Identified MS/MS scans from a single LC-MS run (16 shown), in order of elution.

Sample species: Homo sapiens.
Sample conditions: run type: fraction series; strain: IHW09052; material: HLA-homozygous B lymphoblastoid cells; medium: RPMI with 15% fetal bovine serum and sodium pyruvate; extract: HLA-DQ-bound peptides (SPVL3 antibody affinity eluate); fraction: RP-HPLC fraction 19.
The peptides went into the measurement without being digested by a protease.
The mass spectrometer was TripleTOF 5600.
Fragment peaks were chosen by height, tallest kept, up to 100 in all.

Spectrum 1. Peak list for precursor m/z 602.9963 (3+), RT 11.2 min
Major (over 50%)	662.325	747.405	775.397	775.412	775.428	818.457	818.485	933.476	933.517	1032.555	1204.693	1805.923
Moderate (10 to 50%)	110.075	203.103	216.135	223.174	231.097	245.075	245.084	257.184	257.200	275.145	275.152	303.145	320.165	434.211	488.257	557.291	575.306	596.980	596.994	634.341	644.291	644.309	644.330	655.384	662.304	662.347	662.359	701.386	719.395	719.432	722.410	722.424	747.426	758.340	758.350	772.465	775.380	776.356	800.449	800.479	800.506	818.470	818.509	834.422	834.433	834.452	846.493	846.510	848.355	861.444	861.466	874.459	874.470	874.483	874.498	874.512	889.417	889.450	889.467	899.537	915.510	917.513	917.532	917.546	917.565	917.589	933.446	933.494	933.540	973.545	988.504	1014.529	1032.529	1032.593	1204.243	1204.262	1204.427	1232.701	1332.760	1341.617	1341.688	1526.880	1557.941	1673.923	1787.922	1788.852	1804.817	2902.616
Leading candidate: RYPASSLVVVRSKTED - confident, 99%
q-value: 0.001; Precursor neutral mass: 1805.967 Da; Residues the ladder does not order: R1-A4, V10-K13, T14-E15
Fragment ions:
y7	834.433
y8 +V	933.494
y9 +V	1032.555
y11 +SL	1232.701
b4	488.257
b6 +SS	662.325
b7 +L	775.412
b8 +V	874.483
b9 +V	973.545
b13++	722.424
b15 +TE	1673.923
y2-H2O	245.075
b2-NH3	303.145
b5-H2O	557.291
b6-H2O	644.309
b14-H2O	1526.880
precursor-H2O+++	596.994

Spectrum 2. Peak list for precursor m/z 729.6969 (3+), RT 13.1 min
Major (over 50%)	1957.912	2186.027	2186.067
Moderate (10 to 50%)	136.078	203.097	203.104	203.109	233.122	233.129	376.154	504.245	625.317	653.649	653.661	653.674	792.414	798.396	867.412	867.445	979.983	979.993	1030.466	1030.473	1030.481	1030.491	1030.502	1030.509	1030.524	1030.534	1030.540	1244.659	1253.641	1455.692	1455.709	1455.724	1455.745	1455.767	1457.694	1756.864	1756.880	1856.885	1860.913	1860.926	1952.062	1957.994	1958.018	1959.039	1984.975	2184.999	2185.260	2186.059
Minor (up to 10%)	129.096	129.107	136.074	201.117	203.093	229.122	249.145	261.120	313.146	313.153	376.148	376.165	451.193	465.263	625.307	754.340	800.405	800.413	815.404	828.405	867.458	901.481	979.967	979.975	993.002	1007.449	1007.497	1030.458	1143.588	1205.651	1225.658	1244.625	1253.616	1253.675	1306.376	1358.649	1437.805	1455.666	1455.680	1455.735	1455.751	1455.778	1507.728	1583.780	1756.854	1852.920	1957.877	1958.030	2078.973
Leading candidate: IDPYDKPNTIYIERHEPS - probable, 90%
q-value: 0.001; Precursor neutral mass: 2186.069 Da; Residues the ladder does not order: I1-D2, P3-D5, R14-E16, P17-S18
Fragment ions:
y2 +PS	203.104
y5 +RHE	625.307
y5++	313.153
y6 +E	754.340
y7 +I	867.445
y8 +Y	1030.491
y9 +I	1143.588
y10 +T	1244.625
y11 +N	1358.649
y12 +P	1455.724
y13++ +K	792.414
y16++ +PYD	979.983
y16+++	653.661
b2 +ID	229.122
b16	1984.975
b16++	993.002
y4-H2O	451.193
Imm-Y	136.074

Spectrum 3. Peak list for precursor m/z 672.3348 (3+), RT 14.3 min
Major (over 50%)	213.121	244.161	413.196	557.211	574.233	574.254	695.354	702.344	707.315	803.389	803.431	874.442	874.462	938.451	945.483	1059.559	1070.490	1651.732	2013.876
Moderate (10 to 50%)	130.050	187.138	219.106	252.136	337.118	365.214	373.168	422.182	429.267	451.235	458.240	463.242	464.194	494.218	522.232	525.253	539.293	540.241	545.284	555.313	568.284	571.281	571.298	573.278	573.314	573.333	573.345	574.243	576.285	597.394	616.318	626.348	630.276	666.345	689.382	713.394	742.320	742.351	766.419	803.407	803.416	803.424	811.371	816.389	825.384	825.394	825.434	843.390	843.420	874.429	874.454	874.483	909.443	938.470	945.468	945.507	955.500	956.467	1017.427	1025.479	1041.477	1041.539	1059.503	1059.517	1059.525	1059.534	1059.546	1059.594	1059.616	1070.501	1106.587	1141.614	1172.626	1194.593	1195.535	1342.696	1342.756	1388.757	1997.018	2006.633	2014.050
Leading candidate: DKESNPATINAATELDTPK - confident, 99%
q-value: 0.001; Precursor neutral mass: 2013.983 Da; Residues the ladder does not order: D1-E3, S4-N5, P6-A7, T13-E14, L15-T17, P18-K19
Fragment ions:
y2 +PK	244.161
y5 +LDT	573.333
y7 +TE	803.416
y8 +A	874.454
y9 +A	945.483
y10 +N	1059.534
y11 +I	1172.626
b3 +DKE	373.168
b5 +SN	574.243
b7 +PA	742.351
b8 +T	843.390
b9 +I	956.467
b10 +N	1070.501
b11++ +A	571.281
y5-H2O	555.313
y10-H2O	1041.539
b5-NH3	557.211
b8-H2O	825.384
b8-H2O++	413.196
b9-H2O	938.451
b12-H2O	1194.593
precursor-H2O+++	666.345

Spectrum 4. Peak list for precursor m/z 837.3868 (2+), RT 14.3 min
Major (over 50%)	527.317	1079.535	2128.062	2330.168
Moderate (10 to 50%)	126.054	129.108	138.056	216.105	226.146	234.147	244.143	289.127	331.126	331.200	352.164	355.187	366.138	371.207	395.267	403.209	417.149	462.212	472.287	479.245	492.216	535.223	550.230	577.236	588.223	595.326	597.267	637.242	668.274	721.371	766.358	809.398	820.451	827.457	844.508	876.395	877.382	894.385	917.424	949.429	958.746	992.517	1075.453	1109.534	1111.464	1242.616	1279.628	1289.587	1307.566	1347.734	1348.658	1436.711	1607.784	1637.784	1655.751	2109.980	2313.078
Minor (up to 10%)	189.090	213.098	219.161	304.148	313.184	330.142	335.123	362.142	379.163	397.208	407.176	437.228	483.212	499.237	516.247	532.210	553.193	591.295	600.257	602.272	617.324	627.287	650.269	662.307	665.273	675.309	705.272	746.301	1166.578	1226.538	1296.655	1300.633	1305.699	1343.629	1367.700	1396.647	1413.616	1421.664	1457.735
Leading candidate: SENTYSSGSSFPVPKS - probable, 90%
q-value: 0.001; Precursor neutral mass: 1672.759 Da; Residues the ladder does not order: S1-N3, S7-F11, P12-V13, K15-S16
Fragment ions:
y2 +KS	234.147
y3 +P	331.200
y5 +PV	527.317
y10	992.517
y11 +S	1079.535
y12 +Y	1242.616
y13 +T	1343.629
b3 +SEN	331.126
y3-H2O	313.184
b5-H2O	577.236
a2	189.090

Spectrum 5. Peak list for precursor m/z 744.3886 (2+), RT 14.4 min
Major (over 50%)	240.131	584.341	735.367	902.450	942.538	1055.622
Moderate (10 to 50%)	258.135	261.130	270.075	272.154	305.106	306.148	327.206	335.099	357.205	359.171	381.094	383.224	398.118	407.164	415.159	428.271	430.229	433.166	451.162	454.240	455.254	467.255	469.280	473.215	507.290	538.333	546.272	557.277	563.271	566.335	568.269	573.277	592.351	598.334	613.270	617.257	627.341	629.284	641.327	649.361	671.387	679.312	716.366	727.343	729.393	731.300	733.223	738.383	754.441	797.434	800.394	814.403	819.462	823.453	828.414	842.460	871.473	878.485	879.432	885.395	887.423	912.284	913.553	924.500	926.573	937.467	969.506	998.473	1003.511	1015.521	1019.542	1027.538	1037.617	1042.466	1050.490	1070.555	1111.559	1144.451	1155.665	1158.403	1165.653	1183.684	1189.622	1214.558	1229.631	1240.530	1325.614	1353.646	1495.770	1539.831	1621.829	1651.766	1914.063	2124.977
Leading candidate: EKAGVVSTGLIQNGD - confident, 99%
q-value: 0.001; Precursor neutral mass: 1486.763 Da; Residues the ladder does not order: E1-V5, G9-L10, G14-D15
Fragment ions:
y3 +NGD	305.106
y4 +Q	433.166
y7 +GLI	716.366
y10 +VST	1003.511
b6	584.341
b7 +S	671.387
b10 +TGL	942.538
b11 +I	1055.622
b12 +Q	1183.684
b12++	592.351
b13++ +N	649.361
y4-H2O	415.159
y6-H2O	641.327
y8-NH3	800.394
y9-NH3	887.423
b2-H2O	240.131
b5-H2O	467.255
b6-H2O	566.335
b10-H2O	924.500
b11-H2O	1037.617
b12-H2O	1165.653
int(AGVV)	327.206
int(LIQN)	469.280

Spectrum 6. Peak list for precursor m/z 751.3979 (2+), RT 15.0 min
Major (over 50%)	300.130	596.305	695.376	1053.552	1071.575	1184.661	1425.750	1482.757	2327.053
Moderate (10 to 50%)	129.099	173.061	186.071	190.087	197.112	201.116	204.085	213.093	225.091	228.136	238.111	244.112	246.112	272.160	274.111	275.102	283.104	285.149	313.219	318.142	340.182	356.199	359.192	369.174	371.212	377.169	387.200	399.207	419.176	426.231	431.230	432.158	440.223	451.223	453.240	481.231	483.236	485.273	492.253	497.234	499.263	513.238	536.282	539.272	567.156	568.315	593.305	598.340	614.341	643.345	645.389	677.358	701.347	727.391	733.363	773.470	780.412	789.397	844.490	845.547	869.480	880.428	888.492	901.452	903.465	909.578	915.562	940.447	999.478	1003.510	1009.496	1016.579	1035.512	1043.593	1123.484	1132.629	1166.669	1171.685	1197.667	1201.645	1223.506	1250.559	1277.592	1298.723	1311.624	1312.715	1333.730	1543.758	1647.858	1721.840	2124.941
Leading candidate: EEKAGVVSTGLIQNG - probable, 90%
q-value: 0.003; Precursor neutral mass: 1500.781 Da; Residues the ladder does not order: E1-V6, S8-T9, G10-L11, N14-G15
Fragment ions:
y3 +QNG	318.142
y4 +I	431.230
y8	789.397
y9 +V	888.492
b9	901.452
b11 +GL	1071.575
b11++	536.282
b12 +I	1184.661
b13 +Q	1312.715
y3-H2O	300.130
b3-H2O	369.174
b5-H2O	497.234
b6-H2O	596.305
b7-H2O	695.376
b11-H2O	1053.552
a3	359.192
int(AGV)	228.136
int(TGL)	272.160

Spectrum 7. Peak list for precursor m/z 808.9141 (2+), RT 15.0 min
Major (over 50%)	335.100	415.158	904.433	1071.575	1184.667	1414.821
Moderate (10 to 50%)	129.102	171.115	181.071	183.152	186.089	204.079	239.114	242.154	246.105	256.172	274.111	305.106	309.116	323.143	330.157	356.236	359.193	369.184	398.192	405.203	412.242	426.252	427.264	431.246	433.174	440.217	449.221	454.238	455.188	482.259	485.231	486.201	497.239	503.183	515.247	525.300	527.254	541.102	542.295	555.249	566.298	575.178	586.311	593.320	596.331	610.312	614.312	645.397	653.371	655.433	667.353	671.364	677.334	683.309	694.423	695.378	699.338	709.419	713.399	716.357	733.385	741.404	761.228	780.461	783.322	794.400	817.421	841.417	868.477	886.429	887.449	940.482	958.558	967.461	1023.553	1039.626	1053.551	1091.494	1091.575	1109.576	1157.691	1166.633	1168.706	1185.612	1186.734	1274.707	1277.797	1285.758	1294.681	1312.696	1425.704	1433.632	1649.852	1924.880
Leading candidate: EEKAGVVSTGLIQNGD - confident, 99%
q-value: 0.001; Precursor neutral mass: 1615.814 Da; Residues the ladder does not order: E1-G5, G10-L11, N14-D16
Fragment ions:
y3 +NGD	305.106
y4 +Q	433.174
y7 +GLI	716.357
y8 +T	817.421
y9 +S	904.433
b5	515.247
b6 +V	614.312
b11	1071.575
b12 +I	1184.667
b13 +Q	1312.696
y4-H2O	415.158
y7-NH3	699.338
y9-H2O	886.429
y14-NH3++	671.364
b3-H2O	369.184
b4-H2O	440.217
b5-H2O	497.239
b7-H2O	695.378
b10-H2O	940.482
b11-H2O	1053.551
b12-H2O	1166.633
b13-H2O	1294.681
b15-H2O++	733.385
a3	359.193

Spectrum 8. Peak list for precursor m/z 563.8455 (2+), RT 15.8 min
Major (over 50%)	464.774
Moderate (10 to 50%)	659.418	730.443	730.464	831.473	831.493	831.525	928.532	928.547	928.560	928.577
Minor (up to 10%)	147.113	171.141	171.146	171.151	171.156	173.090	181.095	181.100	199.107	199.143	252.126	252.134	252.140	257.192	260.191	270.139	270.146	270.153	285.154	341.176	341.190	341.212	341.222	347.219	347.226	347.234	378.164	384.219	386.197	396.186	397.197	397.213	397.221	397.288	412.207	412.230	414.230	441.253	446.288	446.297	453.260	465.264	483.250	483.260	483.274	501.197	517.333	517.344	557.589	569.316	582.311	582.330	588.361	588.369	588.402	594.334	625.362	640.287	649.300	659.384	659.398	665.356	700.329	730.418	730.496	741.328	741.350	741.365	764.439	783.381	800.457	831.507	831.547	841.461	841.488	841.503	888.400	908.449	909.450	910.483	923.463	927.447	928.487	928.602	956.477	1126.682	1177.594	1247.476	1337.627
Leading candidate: VVPTAAAAVSLK - confident, 99%
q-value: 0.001; Precursor neutral mass: 1125.676 Da; Residues the ladder does not order: S10-L11
Fragment ions:
y1 +K	147.113
y3 +SL	347.226
y4 +V	446.297
y5 +A	517.333
y6 +A	588.369
y7 +A	659.418
y8 +A	730.443
y9 +T	831.493
y10 +P	928.547
y10++	464.774
b2 +VV	199.143
a2	171.151
precursor	1126.682
int(PTA-H2O)	252.134
int(PTA)	270.146
int(AAAA)	285.154

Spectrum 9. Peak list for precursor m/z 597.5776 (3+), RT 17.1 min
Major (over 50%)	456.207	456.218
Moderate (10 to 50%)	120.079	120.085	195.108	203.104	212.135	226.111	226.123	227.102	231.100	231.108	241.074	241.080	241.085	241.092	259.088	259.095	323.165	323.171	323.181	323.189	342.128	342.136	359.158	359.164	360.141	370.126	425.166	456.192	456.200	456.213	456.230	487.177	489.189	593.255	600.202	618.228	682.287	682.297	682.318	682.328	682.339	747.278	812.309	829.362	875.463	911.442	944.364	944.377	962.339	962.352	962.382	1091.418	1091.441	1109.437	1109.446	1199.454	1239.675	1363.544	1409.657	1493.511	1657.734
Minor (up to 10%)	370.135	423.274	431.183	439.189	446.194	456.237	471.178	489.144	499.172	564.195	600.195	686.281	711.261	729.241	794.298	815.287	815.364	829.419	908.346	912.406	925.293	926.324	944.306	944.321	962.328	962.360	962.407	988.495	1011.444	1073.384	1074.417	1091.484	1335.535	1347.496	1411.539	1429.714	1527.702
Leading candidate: EEEETETNFPEPPQD - confident, 98%
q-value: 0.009; Precursor neutral mass: 1789.711 Da; Residues the ladder does not order: E3-T5, T7-N8, P10-E11, P13-D15
Fragment ions:
y3 +PQD	359.158
y4 +P	456.207
y6 +PE	682.297
y7 +F	829.362
b2 +EE	259.095
b5 +EET	618.228
b6 +E	747.278
b8 +TN	962.360
b9 +F	1109.437
b11 +PE	1335.535
y3-NH3	342.128
y4-NH3	439.189
b2-H2O	241.080
b3-H2O	370.126
b4-H2O	499.172
b8-H2O	944.364
b9-H2O	1091.418
a2	231.100
a3	360.141
int(PPQ)	323.171
int(EEET)	489.189
Imm-F	120.079

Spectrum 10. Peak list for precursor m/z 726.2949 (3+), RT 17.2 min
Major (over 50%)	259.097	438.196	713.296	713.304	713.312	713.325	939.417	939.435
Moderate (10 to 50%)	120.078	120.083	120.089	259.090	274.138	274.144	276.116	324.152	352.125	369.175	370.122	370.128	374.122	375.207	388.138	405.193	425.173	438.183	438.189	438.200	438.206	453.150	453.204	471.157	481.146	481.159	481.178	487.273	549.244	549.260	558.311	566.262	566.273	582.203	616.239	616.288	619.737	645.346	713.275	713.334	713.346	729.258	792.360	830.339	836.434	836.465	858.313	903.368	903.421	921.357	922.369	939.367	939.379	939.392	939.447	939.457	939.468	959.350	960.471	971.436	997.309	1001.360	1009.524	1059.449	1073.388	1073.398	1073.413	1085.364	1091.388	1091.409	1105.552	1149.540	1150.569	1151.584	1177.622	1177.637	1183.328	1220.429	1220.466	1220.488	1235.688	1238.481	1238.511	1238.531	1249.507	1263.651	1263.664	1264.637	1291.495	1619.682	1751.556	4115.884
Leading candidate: EEEEETETNFPEPPQDQE - probable, 90%
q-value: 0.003; Precursor neutral mass: 2175.863 Da; Residues the ladder does not order: E4-N9, P11-E12, P13-D16, Q17-E18
Fragment ions:
y2 +QE	276.116
y6	713.312
y8 +PE	939.417
b2 +EE	259.090
b3 +E	388.138
b9	1091.409
b10 +F	1238.481
y3-NH3	374.122
y8-NH3	922.369
b3-H2O	370.122
b6-H2O	729.258
b7-H2O	858.313
b8-H2O	959.350
b9-H2O	1073.388
b10-H2O	1220.466
Imm-F	120.083

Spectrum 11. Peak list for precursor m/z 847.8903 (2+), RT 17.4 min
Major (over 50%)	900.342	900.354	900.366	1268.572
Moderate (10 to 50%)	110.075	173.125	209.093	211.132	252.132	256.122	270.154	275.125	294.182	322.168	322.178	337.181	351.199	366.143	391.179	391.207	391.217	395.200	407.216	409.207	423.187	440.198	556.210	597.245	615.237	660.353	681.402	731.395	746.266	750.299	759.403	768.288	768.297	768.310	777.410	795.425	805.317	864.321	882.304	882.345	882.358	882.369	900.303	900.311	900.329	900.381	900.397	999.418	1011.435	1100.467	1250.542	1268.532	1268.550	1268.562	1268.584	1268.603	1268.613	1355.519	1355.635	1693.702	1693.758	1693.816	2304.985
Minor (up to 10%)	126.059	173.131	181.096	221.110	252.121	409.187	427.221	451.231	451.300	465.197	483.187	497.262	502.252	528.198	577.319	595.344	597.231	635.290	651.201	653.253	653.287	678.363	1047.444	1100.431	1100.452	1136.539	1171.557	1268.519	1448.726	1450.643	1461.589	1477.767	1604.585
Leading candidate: EPLSPATVPGMHTEDN - probable, 90%
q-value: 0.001; Precursor neutral mass: 1693.766 Da; Residues the ladder does not order: E1-S4, P5-A6, P9-G10, H12-N16
Fragment ions:
y5	615.237
y6 +M	746.266
y8 +PG	900.354
y9 +V	999.418
y10 +T	1100.467
y12 +PA	1268.562
b4	427.221
b8	795.425
y5-H2O	597.231
y8-H2O	882.345
y12-H2O	1250.542
y14-H2O	1450.643
b2-H2O	209.093
b3-H2O	322.178
b4-H2O	409.207
b8-H2O	777.410
int(HTED)	483.187

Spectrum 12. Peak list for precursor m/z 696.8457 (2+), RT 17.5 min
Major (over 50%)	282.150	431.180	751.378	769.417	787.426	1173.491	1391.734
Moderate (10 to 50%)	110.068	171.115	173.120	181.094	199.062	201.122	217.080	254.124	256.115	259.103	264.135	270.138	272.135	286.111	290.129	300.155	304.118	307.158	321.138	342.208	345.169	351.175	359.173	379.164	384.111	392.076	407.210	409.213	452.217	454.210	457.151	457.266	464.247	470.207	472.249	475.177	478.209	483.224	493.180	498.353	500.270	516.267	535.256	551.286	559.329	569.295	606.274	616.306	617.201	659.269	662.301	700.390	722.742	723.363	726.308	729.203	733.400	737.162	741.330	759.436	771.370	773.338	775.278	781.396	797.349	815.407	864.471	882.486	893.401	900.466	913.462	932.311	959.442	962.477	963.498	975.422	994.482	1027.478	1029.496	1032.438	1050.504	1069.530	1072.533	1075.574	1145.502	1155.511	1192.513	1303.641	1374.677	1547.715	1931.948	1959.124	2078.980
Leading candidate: SLPTTSTVIDGSQS - probable, 90%
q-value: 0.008; Precursor neutral mass: 1391.677 Da; Residues the ladder does not order: S1-L2, P3-T4, S6-V8, D10-G11, S12-S14
Fragment ions:
y3 +SQS	321.138
y5 +DG	493.180
y6 +I	606.274
y10	994.482
b2 +SL	201.122
b5 +PTT	500.270
b8 +STV	787.426
b11 +IDG	1072.533
y2-NH3	217.080
y3-NH3	304.118
y5-H2O	475.177
b6-H2O	569.295
b8-H2O	769.417
b9-H2O	882.486

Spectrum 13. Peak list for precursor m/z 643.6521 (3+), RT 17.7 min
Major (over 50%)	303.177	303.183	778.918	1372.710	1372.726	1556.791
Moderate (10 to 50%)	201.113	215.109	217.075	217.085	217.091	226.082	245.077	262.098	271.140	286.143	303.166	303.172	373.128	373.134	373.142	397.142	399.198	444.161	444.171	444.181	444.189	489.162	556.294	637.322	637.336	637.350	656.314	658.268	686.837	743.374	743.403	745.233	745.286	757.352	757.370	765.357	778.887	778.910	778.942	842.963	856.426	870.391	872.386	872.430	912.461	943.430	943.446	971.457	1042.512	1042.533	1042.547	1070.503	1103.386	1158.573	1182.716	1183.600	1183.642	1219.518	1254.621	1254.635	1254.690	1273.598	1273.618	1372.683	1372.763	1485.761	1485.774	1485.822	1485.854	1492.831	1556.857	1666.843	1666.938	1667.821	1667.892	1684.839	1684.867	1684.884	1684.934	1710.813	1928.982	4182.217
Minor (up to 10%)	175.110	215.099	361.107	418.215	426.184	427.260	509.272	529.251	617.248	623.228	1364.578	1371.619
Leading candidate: DEQAIVDVVANRSNDQR - probable, 90%
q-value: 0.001; Precursor neutral mass: 1927.934 Da; Residues the ladder does not order: D1-E2, D7-D15, Q16-R17
Fragment ions:
y2 +QR	303.177
y11	1273.618
y11++	637.322
y12 +V	1372.683
y12++	686.837
y13 +I	1485.774
y13++	743.403
y14 +A	1556.791
y14++	778.910
y15 +Q	1684.867
b2 +DE	245.077
b3 +Q	373.134
b4 +A	444.171
b6 +IV	656.314
y6-H2O	757.370
y7-NH3	872.386
y8-NH3	943.430
y9-NH3	1042.512
y15-H2O	1666.843
y15-NH3	1667.821
a2	217.085

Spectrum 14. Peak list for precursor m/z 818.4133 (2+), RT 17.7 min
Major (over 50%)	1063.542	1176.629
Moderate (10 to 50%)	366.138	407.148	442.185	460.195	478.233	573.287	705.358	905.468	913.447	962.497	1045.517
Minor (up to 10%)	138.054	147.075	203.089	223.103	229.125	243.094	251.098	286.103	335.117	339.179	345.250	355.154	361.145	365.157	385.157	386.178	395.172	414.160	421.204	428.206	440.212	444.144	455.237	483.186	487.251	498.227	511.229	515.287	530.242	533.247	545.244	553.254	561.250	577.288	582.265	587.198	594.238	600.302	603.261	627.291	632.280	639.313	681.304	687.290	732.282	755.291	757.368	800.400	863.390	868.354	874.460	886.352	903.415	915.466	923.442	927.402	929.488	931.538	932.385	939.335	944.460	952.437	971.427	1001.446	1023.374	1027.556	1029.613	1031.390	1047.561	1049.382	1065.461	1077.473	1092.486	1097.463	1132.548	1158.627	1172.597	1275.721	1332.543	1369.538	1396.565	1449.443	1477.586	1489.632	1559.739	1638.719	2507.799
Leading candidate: GTSDVITGSIQVSSRE - probable, 90%
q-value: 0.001; Precursor neutral mass: 1634.812 Da; Residues the ladder does not order: G1-V5, S9-I10, S13-E16
Fragment ions:
y4	478.233
y5 +V	577.288
y6 +Q	705.358
y8 +SI	905.468
y9 +G	962.497
y10 +T	1063.542
y11 +I	1176.629
b5	460.195
b6 +I	573.287
y10-H2O	1045.517
y11-H2O	1158.627
b5-H2O	442.185
b10-H2O	913.447

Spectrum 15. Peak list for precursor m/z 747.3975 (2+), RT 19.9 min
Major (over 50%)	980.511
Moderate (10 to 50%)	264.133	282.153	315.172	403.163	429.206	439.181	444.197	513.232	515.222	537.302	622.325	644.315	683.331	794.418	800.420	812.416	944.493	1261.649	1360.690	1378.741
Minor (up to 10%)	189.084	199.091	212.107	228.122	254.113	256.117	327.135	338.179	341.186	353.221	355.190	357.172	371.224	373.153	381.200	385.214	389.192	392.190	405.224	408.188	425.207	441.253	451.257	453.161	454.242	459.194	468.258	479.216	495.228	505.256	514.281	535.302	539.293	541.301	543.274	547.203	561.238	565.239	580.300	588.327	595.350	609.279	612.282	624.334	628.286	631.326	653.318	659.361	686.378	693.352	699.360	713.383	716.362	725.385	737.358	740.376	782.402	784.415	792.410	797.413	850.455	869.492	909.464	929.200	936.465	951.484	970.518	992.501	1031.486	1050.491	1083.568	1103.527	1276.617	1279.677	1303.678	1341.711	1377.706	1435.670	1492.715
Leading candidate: APLPSASTSPAPTTVP - confident, 99%
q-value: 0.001; Precursor neutral mass: 1492.780 Da; Residues the ladder does not order: A1-A6, P12-T14
Fragment ions:
y5	514.281
b6	537.302
b7 +S	624.334
b8 +T	725.385
b9 +S	812.416
b10 +P	909.464
b11 +A	980.511
b14 +PTT	1279.677
b15 +V	1378.741
b9-H2O	794.418
b14-H2O	1261.649
b15-H2O	1360.690

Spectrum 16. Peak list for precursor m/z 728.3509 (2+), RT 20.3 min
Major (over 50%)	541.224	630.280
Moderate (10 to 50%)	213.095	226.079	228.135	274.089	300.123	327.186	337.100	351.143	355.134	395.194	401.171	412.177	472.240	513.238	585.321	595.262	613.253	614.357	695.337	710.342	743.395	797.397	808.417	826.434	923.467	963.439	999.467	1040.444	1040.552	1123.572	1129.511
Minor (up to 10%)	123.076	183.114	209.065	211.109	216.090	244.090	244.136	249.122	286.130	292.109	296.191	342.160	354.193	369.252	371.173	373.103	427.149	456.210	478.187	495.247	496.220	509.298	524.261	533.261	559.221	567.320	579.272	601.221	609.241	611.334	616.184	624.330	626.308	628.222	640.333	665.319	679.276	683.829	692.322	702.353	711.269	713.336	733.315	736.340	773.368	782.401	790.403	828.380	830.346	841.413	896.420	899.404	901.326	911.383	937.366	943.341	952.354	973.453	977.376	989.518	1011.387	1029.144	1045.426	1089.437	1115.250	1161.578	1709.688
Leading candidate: LNVPDSSLPAENEA - confident, 99%
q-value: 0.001; Precursor neutral mass: 1454.687 Da; Residues the ladder does not order: L1-N2, P4-S6, A10-E11, N12-A14
Fragment ions:
y6	630.280
y11	1129.511
b2 +LN	228.135
b6	626.308
b7 +S	713.336
b8 +L	826.434
b9 +P	923.467
b11 +AE	1123.572
y6-NH3	613.253
y9-H2O	899.404
b2-NH3	211.109
b7-H2O	695.337
b8-H2O	808.417
int(PAENE)	541.224